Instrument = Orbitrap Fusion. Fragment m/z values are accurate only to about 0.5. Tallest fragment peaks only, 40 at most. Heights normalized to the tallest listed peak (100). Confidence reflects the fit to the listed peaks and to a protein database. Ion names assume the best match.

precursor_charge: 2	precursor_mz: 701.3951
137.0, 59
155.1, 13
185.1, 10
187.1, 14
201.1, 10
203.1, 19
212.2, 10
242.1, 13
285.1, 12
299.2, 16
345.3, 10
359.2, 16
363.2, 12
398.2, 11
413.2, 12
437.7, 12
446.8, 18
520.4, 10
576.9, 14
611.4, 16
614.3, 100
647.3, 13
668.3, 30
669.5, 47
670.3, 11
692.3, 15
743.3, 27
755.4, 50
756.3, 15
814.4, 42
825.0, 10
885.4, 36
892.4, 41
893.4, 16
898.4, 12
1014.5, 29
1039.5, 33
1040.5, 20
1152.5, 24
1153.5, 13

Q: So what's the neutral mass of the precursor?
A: The neutral mass is 1400.776 Da, from (m/z − 1.00728) × 2.

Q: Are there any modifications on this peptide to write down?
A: Yes, namely a heavy SILAC label on K1 and a heavy SILAC label on K13.

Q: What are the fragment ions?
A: y1 155.1 | y2 212.2 | y3 299.2 | y4 413.2 | y6 611.4 | y7 668.3 | y8 755.4 | y9 892.4 | y9++ 446.8 | y10 1039.5 | y10++ 520.4 | y11 1152.5 | y11++ 576.9 | b3 363.2 | b5 647.3 | y1-H2O 137.0 | y9-H2O++ 437.7 | b3-H2O 345.3 | precursor-H2O++ 692.3 | y8 13C 756.3 | y9 13C 893.4 | y10 13C 1040.5 | y11 13C 1153.5

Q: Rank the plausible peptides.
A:
- K(+8)IIFHSGPTNSGK(+8) (99%)

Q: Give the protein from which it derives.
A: ATP-dependent RNA helicase SUPV3L1, mitochondrial (SUPV3L1, Q8IYB8), residues 201 to 213.